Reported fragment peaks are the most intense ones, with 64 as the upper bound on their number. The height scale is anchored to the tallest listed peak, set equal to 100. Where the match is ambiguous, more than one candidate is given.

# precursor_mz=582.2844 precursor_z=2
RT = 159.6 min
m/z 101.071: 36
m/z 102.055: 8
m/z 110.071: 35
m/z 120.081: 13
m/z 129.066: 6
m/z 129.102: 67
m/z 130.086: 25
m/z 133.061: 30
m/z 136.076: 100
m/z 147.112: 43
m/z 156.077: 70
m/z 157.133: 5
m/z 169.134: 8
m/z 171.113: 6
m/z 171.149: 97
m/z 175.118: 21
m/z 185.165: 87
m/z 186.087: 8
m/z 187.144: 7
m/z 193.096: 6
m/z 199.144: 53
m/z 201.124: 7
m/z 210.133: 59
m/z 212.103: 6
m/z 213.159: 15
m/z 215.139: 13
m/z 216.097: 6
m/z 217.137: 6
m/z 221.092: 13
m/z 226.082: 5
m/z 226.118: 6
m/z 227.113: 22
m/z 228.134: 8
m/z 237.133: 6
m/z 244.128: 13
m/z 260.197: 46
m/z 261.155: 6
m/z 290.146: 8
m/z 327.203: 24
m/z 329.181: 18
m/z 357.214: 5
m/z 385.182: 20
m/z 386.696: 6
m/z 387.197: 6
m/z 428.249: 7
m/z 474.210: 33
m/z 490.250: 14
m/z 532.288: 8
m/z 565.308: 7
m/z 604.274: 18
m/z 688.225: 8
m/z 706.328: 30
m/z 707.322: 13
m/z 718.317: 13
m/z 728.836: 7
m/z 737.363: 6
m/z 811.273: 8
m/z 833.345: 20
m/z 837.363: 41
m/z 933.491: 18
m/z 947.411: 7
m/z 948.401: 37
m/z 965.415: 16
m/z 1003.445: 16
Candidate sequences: {"VVQMTN[+0.9840]DDIK": "99%"}
PTMs: deamidation on N6; Chemical formula: C48H82N12O19S; Mass error: +0.2 ppm; Explained intensity: 42%; Source protein: Ephrin type-A receptor 2 (EPHA2, P29317); Residues: 936-945; Precursor neutral mass: 1162.554 Da; Residues the ladder does not order: T5-N6
Peaks accounted for: a2 at 171.149; y1-H2O at 129.102; b2 at 199.144; y2 at 260.197; y1 at 147.112; y7 at 837.363; y8-NH3 at 948.401; imm(Q) at 101.071; y8-H2O(2+) at 474.210; y6 at 706.328; y1-NH3 at 130.086; b3 at 327.203; y8 at 965.415; y4 at 490.250; y8-H2O at 947.411; y3-H2O at 357.214

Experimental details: In terms of species, the sample is from Homo sapiens. Recorded for this sample: extract: multidrug inhibitor bead kinase enrichment; method: 2 m monolithic silica-C18 column, Q Exactive. Protein digestion was performed with trypsin. Fragmentation | HCD.